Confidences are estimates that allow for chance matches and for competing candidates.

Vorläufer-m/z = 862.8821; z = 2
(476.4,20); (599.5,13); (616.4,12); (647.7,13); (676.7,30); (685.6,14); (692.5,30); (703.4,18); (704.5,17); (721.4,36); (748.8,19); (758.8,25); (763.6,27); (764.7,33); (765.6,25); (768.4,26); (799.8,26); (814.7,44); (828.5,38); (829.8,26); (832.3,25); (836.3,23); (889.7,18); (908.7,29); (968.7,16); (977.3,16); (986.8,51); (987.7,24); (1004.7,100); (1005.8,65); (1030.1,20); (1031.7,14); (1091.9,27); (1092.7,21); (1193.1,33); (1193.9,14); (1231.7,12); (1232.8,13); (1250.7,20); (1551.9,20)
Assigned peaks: 476.4 = y4; 676.7 = y6; 763.6 = y7; 1004.7 = y10; 1091.9 = y11; 647.7 = y13++; 721.4 = b8; 889.7 = y9-H2O; 616.4 = b7-H2O; 703.4 = b8-H2O; 1231.7 = b14-H2O; 1005.8 = y10 iso1; 1092.7 = y11 iso1
Candidate: (fo)-GSSGDSDSPGSSSLSLTR (confidence 20%); alternatively GSSGDS(fo)DSPGSSSLSLTR (confidence 5%); alternatively GS(fo)SGDSDSPGSSSLSLTR (confidence 5%); alternatively anything else (confidence 70%)
Too few site-determining ions to place the modification firmly.
Precursor neutral mass: 1723.750 Da

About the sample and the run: The sample analysed here came from Homo sapiens. BioID proximity biotinylation was used to map the in-cell neighbours of the invadopodia protein Tks5 in MDA-MB-231 breast cancer cells seeded on gelatin. Biotinylated proteins captured from cells expressing full-length Tks5-BirA*, PX-domain-deleted Tks5-BirA* (short form, not localized to invadopodia) or BirA* alone were compared by label-free quantification, with biological duplicates each injected three times. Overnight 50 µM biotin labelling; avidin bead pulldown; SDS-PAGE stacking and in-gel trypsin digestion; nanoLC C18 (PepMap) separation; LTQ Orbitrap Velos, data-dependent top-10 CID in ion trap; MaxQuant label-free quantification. Conditions of this sample: strain: MDA-MB-231; material: cells; extract: avidin pulldown of biotinylated proteins. The protease here was trypsin. MS instrument: LTQ Orbitrap Velos. Low-resolution MS/MS; allow 0.5 m/z on fragment masses.